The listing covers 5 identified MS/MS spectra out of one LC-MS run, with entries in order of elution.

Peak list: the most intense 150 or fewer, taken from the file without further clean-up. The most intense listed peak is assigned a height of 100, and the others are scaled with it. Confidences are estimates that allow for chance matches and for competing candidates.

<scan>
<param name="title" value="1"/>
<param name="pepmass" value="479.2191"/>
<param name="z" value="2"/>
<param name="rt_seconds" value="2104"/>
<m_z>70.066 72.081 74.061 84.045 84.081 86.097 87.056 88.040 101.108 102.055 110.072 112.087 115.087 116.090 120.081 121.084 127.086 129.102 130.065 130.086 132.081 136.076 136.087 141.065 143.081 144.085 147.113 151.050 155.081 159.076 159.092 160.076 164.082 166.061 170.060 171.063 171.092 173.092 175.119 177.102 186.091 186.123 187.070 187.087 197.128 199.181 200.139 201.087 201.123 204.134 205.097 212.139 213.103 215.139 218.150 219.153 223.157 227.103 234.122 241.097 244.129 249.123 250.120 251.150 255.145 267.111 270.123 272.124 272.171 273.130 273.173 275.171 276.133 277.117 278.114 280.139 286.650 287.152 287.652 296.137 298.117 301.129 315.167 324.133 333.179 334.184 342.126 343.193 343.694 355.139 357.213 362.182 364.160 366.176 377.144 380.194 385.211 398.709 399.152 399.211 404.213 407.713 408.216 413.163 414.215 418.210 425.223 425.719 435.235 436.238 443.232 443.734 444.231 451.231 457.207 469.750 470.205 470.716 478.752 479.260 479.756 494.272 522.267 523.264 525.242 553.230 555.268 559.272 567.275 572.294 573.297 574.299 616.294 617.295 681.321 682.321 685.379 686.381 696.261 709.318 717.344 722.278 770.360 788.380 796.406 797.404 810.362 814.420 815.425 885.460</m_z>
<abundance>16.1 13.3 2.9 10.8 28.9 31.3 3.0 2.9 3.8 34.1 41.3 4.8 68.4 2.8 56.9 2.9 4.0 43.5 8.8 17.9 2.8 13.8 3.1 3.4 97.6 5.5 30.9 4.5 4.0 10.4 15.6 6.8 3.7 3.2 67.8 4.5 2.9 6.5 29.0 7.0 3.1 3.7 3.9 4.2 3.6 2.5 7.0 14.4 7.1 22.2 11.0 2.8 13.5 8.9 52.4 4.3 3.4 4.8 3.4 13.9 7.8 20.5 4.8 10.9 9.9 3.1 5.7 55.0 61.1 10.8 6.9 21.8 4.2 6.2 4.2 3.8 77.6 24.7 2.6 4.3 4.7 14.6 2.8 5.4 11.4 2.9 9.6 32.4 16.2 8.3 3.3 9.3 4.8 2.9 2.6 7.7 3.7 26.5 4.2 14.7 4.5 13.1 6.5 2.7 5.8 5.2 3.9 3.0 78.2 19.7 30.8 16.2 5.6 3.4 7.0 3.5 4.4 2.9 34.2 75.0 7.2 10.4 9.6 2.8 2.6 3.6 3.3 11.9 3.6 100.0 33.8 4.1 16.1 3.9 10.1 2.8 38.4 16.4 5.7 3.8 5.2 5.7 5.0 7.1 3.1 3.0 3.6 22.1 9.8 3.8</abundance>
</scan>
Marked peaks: 147.113 = y1 +K; 218.150 = y2 +A; 333.179 = y3 +D; 404.213 = y4 +A; 567.275 = y5 +Y; 681.321 = y6 +N; 810.362 = y7 +E; 277.117 = b2 +FE; 129.102 = y1-H2O; 130.086 = y1-NH3; 200.139 = y2-H2O; 201.123 = y2-NH3; 315.167 = y3-H2O; 722.278 = b6-H2O; 249.123 = a2; 84.045 = Imm-E-H2O; 84.081 = Imm-K-NH3; 87.056 = Imm-N; 88.040 = Imm-D; 101.108 = Imm-K; 102.055 = Imm-E; 120.081 = Imm-F; 136.076 = Imm-Y; 121.084 = Imm-F M+1; 219.153 = y2 M+1; 334.184 = y3 M+1; 682.321 = y6 M+1
First choice: FENYADAK [90%]
Elemental formula: C43H60N10O15 | Theoretical neutral mass: 956.4240 Da
Looks chimeric with: AAELHYPR [z=2] - 143.081 = b2; 175.119 = y1; 272.124 = b3; 272.171 = y2; 385.211 = b4; 435.235 = y3; 522.267 = b5; 572.294 = y4; 685.379 = y5; 814.420 = y6; 885.460 = y7

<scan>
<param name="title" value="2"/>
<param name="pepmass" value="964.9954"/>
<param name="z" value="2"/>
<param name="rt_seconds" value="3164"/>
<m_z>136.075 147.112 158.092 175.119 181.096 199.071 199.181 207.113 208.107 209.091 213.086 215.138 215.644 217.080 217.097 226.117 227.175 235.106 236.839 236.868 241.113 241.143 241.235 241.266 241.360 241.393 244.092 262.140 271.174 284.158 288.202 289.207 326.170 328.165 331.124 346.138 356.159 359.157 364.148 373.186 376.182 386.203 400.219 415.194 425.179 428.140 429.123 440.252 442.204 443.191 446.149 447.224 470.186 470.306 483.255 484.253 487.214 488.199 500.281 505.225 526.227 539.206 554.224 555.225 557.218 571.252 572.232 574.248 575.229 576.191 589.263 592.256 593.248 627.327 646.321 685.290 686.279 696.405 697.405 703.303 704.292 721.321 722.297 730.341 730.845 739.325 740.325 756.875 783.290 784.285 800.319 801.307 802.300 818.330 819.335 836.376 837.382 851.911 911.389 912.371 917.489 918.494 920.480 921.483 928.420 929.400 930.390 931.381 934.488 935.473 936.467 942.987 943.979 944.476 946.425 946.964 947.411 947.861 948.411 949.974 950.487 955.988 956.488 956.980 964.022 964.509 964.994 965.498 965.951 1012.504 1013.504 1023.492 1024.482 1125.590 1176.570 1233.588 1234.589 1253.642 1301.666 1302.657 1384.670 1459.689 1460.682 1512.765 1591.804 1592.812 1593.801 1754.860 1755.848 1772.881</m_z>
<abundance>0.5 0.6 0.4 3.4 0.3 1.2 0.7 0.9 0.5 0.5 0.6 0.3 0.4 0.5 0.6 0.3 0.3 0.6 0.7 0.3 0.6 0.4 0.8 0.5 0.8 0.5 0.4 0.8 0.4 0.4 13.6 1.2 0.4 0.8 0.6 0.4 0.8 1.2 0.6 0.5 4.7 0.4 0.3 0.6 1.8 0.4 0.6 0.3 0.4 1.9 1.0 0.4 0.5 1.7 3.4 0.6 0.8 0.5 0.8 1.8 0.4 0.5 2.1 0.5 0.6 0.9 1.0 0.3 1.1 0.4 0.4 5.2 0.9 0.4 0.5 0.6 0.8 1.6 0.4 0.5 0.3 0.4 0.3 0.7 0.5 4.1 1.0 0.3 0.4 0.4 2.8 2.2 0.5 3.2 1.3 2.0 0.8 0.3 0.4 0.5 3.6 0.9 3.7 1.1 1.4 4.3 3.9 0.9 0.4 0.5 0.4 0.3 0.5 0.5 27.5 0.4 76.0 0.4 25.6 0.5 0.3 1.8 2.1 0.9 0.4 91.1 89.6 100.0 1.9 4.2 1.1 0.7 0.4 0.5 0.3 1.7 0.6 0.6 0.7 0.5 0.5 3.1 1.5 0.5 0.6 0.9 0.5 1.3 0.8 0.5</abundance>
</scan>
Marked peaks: 175.119 = y1 +R; 917.489 = y7; 1176.570 = y10 +GSD; 1233.588 = y11 +G; 1459.689 = y13 +PE; 730.341 = y13(2+); 851.911 = y15(2+) +SR; 227.175 = b2 +II; 470.306 = b4 +SR; 696.405 = b6 +PE; 1012.504 = b10; 1125.590 = b11 +I; 1253.642 = b12 +Q; 627.327 = b12(2+); 1384.670 = b13 +M; 1512.765 = b14 +Q; 756.875 = b14(2+); 1754.860 = b16 +LE; 158.092 = y1-NH3; 400.219 = y3-NH3; 199.181 = a2; 955.988 = precursor-H2O(2+); 964.994 = precursor(2+); 697.405 = b6 M+1; 730.845 = y13(2+) M+1; 918.494 = y7 M+1; 956.488 = precursor-H2O(2+) M+1; 965.498 = precursor(2+) M+1; 1013.504 = b10 M+1; 1234.589 = y11 M+1; 1460.682 = y13 M+1
First choice: IISRPEGGSDIQMQLER [90%]
Elemental formula: C80H137N25O28S | Theoretical neutral mass: 1927.9786 Da

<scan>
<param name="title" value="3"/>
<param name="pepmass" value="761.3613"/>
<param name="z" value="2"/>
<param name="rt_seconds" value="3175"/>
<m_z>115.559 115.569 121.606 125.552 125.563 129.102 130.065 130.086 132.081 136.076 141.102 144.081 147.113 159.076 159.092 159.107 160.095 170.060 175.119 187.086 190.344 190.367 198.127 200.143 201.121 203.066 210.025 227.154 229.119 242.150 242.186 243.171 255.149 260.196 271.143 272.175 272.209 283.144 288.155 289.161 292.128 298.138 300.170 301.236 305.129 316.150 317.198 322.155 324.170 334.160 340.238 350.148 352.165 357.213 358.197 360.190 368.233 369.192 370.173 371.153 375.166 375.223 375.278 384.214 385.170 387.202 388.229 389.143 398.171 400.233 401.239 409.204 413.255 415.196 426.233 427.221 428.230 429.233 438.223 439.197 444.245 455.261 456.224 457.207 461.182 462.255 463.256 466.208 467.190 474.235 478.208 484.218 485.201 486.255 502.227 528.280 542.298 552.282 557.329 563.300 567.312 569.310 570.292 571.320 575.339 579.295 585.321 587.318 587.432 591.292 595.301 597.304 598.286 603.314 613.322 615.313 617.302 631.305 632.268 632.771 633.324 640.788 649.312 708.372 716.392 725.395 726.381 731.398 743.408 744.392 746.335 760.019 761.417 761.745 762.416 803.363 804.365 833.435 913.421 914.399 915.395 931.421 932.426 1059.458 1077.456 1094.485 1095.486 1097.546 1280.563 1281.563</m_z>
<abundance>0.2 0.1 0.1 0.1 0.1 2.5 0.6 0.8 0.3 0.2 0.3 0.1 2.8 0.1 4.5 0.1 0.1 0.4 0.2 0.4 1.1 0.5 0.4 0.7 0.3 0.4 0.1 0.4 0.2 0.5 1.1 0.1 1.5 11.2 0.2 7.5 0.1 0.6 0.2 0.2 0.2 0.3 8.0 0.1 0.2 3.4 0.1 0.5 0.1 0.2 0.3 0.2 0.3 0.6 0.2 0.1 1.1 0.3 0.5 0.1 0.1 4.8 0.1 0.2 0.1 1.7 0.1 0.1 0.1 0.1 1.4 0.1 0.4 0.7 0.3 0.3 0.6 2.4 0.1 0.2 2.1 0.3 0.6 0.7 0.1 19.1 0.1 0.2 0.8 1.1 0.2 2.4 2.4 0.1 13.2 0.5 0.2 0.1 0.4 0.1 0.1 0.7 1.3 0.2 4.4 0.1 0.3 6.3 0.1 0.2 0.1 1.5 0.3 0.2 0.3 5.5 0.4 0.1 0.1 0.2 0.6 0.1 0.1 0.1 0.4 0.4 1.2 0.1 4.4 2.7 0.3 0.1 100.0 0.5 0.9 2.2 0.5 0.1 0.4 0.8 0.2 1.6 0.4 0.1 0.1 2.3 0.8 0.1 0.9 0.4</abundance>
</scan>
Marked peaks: 175.119 = y1 +R; 289.161 = y2 +N; 388.229 = y3 +V; 617.302 = y5 +DN; 746.335 = y6 +E; 803.363 = y7 +G; 931.421 = y8 +Q; 1094.485 = y9 +Y; 1280.563 = y10 +W; 640.788 = y10(2+); 242.150 = b3 +GAI; 428.230 = b4 +W; 591.292 = b5 +Y; 914.399 = y8-NH3; 457.207 = y8-H2O(2+); 1077.456 = y9-NH3; 632.268 = y10-NH3(2+); 400.233 = a4; 563.300 = a5; 136.076 = Imm-Y; 159.092 = Imm-W; 160.095 = Imm-W M+1; 632.771 = y10-NH3(2+) M+1; 804.365 = y7 M+1; 915.395 = y8-NH3 M+1; 932.426 = y8 M+1; 1095.486 = y9 M+1; 1281.563 = y10 M+1
First choice: GAIWYQGEDNVNR [90%]
Elemental formula: C66H96N20O22 | Theoretical neutral mass: 1520.7008 Da

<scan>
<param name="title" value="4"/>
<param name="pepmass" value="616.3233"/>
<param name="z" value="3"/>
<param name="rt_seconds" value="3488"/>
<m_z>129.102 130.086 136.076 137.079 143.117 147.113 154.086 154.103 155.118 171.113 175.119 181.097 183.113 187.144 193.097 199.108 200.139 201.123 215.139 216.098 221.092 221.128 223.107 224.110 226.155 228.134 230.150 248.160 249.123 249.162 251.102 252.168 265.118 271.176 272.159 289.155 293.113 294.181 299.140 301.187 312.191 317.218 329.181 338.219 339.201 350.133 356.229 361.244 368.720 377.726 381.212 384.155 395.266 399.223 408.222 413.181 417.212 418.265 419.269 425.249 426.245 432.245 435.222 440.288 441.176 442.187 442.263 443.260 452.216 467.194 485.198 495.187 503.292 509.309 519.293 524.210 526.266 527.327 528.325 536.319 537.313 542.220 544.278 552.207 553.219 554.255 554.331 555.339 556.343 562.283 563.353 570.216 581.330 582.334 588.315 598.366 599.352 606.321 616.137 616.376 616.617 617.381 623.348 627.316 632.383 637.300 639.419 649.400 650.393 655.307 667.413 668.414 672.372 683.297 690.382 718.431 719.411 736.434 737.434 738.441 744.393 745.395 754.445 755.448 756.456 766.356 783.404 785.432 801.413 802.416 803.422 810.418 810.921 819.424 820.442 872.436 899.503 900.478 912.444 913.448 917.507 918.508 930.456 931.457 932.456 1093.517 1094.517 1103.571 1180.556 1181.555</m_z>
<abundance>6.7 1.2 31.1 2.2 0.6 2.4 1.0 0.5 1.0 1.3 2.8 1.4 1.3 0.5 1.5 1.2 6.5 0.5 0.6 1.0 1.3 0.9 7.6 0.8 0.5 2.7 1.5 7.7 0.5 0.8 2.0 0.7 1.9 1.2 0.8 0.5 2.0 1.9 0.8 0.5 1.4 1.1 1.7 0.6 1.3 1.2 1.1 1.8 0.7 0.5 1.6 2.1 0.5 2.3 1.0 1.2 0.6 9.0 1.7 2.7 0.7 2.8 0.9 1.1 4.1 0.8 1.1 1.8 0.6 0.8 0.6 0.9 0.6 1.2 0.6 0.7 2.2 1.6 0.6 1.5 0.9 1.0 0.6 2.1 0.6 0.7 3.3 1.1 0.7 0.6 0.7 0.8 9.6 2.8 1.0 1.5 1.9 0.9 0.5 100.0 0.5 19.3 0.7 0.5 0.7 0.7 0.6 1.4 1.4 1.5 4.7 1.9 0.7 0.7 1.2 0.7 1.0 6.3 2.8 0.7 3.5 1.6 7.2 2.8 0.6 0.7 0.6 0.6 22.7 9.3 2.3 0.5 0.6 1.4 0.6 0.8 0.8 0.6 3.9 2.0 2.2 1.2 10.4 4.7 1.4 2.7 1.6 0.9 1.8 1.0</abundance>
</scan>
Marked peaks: 147.113 = y1 +K; 248.160 = y2 +T; 361.244 = y3 +I; 418.265 = y4 +G; 581.330 = y5 +Y; 744.393 = y6 +Y; 801.413 = y7 +G; 930.456 = y8 +E; 1093.517 = y9 +Y; 1180.556 = y10 +S; 810.418 = y14(2+); 228.134 = b2 +NL; 356.229 = b3 +K; 554.331 = b5 +PT; 667.413 = b6 +I; 754.445 = b7 +S; 377.726 = b7(2+); 917.507 = b8 +Y; 1103.571 = b10 +EG; 129.102 = y1-H2O; 130.086 = y1-NH3; 230.150 = y2-H2O; 201.123 = y4-NH3(2+); 783.404 = y7-H2O; 912.444 = y8-H2O; 338.219 = b3-H2O; 339.201 = b3-NH3; 536.319 = b5-H2O; 649.400 = b6-H2O; 650.393 = b6-NH3; 736.434 = b7-H2O; 368.720 = b7-H2O(2+); 899.503 = b8-H2O; 900.478 = b8-NH3; 200.139 = a2; 639.419 = a6; 143.117 = internal-GI-CO; 171.113 = internal-GI; 181.097 = internal-PT-H2O; 187.144 = internal-TI-CO; 193.097 = internal-GY-CO; 199.108 = internal-PT; 215.139 = internal-TI; 221.092 = internal-GY; 223.107 = internal-SY-CO; 226.155 = internal-KP; 251.102 = internal-SY; 265.118 = internal-YE-CO; 272.159 = internal-GIT; 293.113 = internal-YE; 294.181 = internal-PTI-H2O; 312.191 = internal-PTI; 350.133 = internal-YEG; 384.155 = internal-GYY; 399.223 = internal-PTIS; 435.222 = internal-YGIT; 440.288 = internal-LKPT; 441.176 = internal-GYYG; 562.283 = internal-PTISY; 136.076 = Imm-Y; 137.079 = Imm-Y M+1; 224.110 = internal-SY-CO M+1; 249.162 = y2 M+1; 419.269 = y4 M+1; 555.339 = b5 M+1; 556.343 = b5 M+2; 582.334 = y5 M+1; 668.414 = b6 M+1; 737.434 = b7-H2O M+1; 738.441 = b7-H2O M+2; 745.395 = y6 M+1; 755.448 = b7 M+1; 756.456 = b7 M+2; 802.416 = y7 M+1; 803.422 = y7 M+2; 810.921 = y14(2+) M+1; 913.448 = y8-H2O M+1; 918.508 = b8 M+1; 931.457 = y8 M+1; 932.456 = y8 M+2; 1094.517 = y9 M+1; 1181.555 = y10 M+1
First choice: NLKPTISYEGYYGITK [99%]
Elemental formula: C86H131N19O26 | Theoretical neutral mass: 1845.9513 Da

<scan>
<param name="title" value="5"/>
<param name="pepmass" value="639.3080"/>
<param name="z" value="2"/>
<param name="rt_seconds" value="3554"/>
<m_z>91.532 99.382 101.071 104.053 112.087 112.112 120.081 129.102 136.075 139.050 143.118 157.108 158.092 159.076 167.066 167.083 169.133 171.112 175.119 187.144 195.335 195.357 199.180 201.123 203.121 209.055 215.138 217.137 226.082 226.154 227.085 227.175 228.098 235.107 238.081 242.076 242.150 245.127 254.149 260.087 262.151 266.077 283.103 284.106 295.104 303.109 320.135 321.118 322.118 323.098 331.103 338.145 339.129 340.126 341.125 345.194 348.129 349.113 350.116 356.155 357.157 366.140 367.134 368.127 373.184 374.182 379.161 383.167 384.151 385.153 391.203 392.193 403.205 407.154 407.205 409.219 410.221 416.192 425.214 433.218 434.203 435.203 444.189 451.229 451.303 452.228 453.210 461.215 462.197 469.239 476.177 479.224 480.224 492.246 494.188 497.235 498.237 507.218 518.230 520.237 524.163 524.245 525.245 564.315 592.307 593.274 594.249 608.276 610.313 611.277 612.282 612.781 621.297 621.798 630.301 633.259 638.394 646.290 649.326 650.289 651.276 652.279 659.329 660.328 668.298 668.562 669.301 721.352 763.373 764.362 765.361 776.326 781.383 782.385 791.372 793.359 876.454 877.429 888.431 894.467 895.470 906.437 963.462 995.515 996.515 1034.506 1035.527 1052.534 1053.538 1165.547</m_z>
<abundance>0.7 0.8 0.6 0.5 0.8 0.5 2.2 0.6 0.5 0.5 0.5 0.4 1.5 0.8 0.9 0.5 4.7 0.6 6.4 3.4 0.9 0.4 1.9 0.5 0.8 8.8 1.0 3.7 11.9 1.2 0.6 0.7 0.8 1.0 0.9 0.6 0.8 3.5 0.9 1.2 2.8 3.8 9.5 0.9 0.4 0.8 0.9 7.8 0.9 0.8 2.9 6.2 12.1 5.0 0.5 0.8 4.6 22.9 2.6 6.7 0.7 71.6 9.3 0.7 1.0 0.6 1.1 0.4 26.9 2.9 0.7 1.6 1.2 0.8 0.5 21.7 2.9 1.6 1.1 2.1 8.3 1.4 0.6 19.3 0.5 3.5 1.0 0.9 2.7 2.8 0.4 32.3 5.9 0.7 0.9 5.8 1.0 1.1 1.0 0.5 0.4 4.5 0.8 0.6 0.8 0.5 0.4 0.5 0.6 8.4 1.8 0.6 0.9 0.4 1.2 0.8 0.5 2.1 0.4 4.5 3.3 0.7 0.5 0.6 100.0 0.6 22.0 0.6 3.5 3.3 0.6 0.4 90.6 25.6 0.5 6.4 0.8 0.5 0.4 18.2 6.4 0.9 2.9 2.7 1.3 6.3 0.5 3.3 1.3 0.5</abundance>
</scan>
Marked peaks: 175.119 = y1 +R; 262.151 = y2 +S; 409.219 = y3 +F; 524.245 = y4 +D; 611.277 = y5 +S; 668.298 = y6 +G; 781.383 = y7 +I; 894.467 = y8 +I; 995.515 = y9 +T; 1052.534 = y10 +G; 226.082 = b2 +[Gln->pyro-Glu]-QN; 283.103 = b3 +G; 384.151 = b4 +T; 497.235 = b5 +I; 610.313 = b6 +I; 157.108 = y1-H2O; 158.092 = y1-NH3; 245.127 = y2-NH3; 392.193 = y3-NH3; 507.218 = y4-NH3; 594.249 = y5-NH3; 650.289 = y6-H2O; 651.276 = y6-NH3; 763.373 = y7-H2O; 764.362 = y7-NH3; 876.454 = y8-H2O; 209.055 = b2-NH3; 266.077 = b3-NH3; 366.140 = b4-H2O; 479.224 = b5-H2O; 592.307 = b6-H2O; 649.326 = b7-H2O; 356.155 = a4; 469.239 = a5; 630.301 = precursor-H2O(2+); 143.118 = internal-IG-CO; 159.076 = internal-GT; 171.112 = internal-IG; 187.144 = internal-TI-CO; 199.180 = internal-II-CO; 215.138 = internal-TI; 227.175 = internal-II; 235.107 = internal-FS; 242.076 = internal-GSD-H2O; 260.087 = internal-GSD; 407.154 = internal-GSDF; 101.071 = Imm-Q; 112.087 = Imm-R-NH3; 120.081 = Imm-F; 227.085 = b2 M+1; 284.106 = b3 M+1; 357.157 = a4 M+1; 385.153 = b4 M+1; 410.221 = y3 M+1; 480.224 = b5-H2O M+1; 498.237 = b5 M+1; 525.245 = y4 M+1; 612.282 = y5 M+1; 652.279 = y6-NH3 M+1; 669.301 = y6 M+1; 765.361 = y7-NH3 M+1; 782.385 = y7 M+1; 895.470 = y8 M+1; 996.515 = y9 M+1; 1053.538 = y10 M+1
First choice: [Gln->pyro-Glu]-QNGTIIGSDFSR [99%]
Elemental formula: C54H84N16O20 | Theoretical neutral mass: 1276.6048 Da
Looks chimeric with: LMAGIFQDNNR [z=2] - 403.205 = y3; 518.230 = y4; 646.290 = y5; 793.359 = y6; 906.437 = y7; 963.462 = y8; 1034.506 = y9; 1165.547 = y10

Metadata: Derived from Segatella baroniae B14. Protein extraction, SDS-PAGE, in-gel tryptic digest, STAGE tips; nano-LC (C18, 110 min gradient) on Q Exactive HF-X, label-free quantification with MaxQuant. Digested with trypsin. The experiment used HCD for fragmentation.